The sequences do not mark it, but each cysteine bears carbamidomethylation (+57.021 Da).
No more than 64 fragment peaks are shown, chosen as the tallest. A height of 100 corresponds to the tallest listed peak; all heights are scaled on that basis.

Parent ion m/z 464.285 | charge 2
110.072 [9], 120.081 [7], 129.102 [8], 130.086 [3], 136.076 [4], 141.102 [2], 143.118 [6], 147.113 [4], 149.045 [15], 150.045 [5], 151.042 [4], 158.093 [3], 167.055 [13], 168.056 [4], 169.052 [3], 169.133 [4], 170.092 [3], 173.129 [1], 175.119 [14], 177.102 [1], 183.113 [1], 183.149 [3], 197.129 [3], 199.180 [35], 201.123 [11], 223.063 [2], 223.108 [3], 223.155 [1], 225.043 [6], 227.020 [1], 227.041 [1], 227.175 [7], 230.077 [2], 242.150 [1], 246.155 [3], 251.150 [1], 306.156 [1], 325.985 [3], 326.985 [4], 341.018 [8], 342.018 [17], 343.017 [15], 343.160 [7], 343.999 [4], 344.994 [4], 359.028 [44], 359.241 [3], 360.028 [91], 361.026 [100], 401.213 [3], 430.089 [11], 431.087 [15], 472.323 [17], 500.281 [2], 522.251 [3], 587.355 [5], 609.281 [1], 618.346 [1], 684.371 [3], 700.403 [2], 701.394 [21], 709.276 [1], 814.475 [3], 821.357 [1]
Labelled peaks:
175.12 → y1
246.16 → y2
359.24 → y3
472.32 → y4
587.36 → y5
701.39 → y6
814.48 → y7
227.18 → b2
158.09 → y1-NH3
684.37 → y6-NH3
199.18 → a2
Ranked matches: {"IINDLLAR": "99%"}
Mods: none; Elemental formula: C41H74N12O12; Calculated mass: 926.5549 Da; Intensity explained: 19%; Bonds covered: 7 of 7; Protein match: DNA replication ATP-dependent helicase/nuclease DNA2 (DNA2, P51530); Residues whose order the peaks leave open: none

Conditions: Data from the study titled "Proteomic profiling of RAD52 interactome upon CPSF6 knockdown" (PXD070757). This sample is of Homo sapiens origin. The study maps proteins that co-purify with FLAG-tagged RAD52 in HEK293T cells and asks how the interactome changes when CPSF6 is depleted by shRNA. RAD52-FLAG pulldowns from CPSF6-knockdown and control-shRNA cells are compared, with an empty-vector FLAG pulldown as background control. The sample: strain: HEK293T; material: cells; genotype: control shRNA; treatment: RAD52-FLAG bait; extract: anti-FLAG immunoprecipitation. Enzyme used for proteolysis: trypsin. Instrument and fragmentation method: Q Exactive, HCD.